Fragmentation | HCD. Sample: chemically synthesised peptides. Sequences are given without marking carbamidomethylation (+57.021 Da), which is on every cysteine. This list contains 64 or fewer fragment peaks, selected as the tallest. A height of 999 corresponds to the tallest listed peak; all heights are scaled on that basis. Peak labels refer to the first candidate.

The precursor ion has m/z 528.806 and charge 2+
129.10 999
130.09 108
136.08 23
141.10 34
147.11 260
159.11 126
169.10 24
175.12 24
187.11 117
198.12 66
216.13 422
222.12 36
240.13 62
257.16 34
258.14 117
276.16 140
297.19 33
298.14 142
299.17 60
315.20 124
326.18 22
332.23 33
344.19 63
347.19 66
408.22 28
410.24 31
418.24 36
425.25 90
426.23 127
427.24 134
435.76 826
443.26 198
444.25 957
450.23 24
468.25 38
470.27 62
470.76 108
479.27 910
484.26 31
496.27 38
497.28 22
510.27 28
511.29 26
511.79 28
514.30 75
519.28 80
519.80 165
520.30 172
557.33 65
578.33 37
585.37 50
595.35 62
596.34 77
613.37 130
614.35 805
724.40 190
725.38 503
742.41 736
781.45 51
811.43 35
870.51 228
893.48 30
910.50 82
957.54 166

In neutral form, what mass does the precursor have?
1055.597 Da, where the mass equals 2 times (m/z − 1.00728).

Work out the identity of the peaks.
147.11 [y1 +K], 276.16 [y2 +E], 347.19 [y3 +A], 444.25 [y4 +P], 557.33 [y5 +L], 614.35 [y6 +G], 742.41 [y7 +Q], 870.51 [y8 +K], 435.76 [y8 2+], 957.54 [y9 +S], 479.27 [y9 2+], 187.11 [b2 +VS], 315.20 [b3 +K], 443.26 [b4 +Q], 613.37 [b6 +GL], 781.45 [b8 +PA], 910.50 [b9 +E], 129.10 [y1-H2O], 130.09 [y1-NH3], 258.14 [y2-H2O], 724.40 [y7-H2O], 725.38 [y7-NH3], 427.24 [y8-NH3 2+], 470.27 [y9-H2O 2+], 470.76 [y9-NH3 2+], 169.10 [b2-H2O], 297.19 [b3-H2O], 425.25 [b4-H2O], 426.23 [b4-NH3], 595.35 [b6-H2O], 596.34 [b6-NH3], 893.48 [b9-NH3], 159.11 [a2], 585.37 [a6], 519.80 [prec-H2O 2+], 520.30 [prec-NH3 2+], 198.12 [int SK-H2O], 216.13 [int SK], 257.16 [int KQ], 298.14 [int PAE], 299.17 [int QGL], 344.19 [int SKQ]

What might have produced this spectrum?
VSKQGLPAEK
Reliability: secure
Other candidates: none in contention

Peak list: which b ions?
b2, b3, b4, b6, b8 and b9.

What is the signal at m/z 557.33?
m/z 557.33 is identified as y5, representing the last 5 residues (LPAEK), charge 1+.